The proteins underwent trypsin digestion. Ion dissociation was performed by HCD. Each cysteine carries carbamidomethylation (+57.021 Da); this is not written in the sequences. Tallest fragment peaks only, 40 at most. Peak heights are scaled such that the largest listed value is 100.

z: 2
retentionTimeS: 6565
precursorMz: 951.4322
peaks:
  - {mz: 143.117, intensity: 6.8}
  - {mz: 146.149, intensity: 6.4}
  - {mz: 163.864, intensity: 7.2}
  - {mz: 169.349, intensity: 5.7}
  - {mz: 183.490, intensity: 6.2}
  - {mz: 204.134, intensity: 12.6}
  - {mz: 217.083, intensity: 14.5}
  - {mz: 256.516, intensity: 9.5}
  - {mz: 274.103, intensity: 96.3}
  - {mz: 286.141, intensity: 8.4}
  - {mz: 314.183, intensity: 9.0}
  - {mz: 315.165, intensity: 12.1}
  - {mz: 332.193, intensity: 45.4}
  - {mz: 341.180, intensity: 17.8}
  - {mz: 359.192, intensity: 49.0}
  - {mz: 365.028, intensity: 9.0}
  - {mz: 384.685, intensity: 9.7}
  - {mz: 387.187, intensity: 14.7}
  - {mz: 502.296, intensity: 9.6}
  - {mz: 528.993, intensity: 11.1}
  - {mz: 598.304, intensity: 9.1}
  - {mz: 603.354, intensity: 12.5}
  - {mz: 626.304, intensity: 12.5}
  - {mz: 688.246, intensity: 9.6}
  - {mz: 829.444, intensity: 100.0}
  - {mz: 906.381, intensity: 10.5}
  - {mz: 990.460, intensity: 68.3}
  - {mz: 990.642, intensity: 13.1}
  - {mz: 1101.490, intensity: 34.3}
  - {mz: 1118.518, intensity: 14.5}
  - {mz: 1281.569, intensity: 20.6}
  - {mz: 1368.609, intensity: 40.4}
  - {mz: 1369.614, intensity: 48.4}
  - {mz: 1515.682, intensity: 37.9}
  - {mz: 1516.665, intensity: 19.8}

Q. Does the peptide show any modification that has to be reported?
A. Yes. To report: deamidation on Q8.

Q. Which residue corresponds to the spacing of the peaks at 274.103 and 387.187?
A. The gap amounts to 113.084; the matching residue is leucine or isoleucine (L/I) at residue mass 113.084.

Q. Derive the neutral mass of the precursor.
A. 1900.850 Da, from (m/z − 1.00728) × 2.

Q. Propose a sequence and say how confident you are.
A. TDGIFSYQ(deam)CPETAVQGK, 0.85

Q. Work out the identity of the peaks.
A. 204.134 is y2+ | 217.083 is b2+ | 274.103 is b3+ | 286.141 is internal DGI | 314.183 is y3-H2O+ | 315.165 is y3-NH3+ | 332.193 is y3+ | 359.192 is a4+ | 387.187 is b4+ | 502.296 is y5+ | 603.354 is y6+ | 829.444 is y8+ | 1101.490 is y10-NH3+ | 1118.518 is y10+ | 1281.569 is y11+ | 1368.609 is y12+ | 1369.614 is y12+ M+1 | 1515.682 is y13+